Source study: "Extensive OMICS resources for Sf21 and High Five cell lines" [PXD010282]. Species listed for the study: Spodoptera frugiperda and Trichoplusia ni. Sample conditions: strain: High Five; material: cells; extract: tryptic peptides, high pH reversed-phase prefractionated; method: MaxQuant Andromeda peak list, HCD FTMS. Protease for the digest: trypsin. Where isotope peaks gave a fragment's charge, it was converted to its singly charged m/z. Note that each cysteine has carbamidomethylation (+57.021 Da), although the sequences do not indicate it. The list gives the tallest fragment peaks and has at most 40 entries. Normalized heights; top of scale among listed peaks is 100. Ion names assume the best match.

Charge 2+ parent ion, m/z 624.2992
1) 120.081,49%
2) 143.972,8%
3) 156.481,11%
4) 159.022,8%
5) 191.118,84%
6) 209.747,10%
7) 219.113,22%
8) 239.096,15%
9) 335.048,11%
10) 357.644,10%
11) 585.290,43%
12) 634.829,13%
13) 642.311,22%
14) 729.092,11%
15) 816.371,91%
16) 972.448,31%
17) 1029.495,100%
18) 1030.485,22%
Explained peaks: [(585.290, "y5"), (642.311, "y6"), (816.371, "y8"), (972.448, "y10"), (1029.495, "y11"), (219.113, "b2"), (191.118, "a2"), (120.081, "immonium F")]
Top candidate: AFGGVSSGPPEN[Deamidated]K (fairly high)
Modifications: deamidation on N12; Molecular formula: C54H82N14O20; Calculated mass: 1246.5830 Da; From protein: Very long-chain specific acyl-CoA dehydrogenase, mitochondrial (LOC113500974, A0A7E5WBC8); Position in protein: 268-280; Protein's organism: Trichoplusia ni; Residues whose order the peaks leave open: A1-F2, G4-V5, P9-K13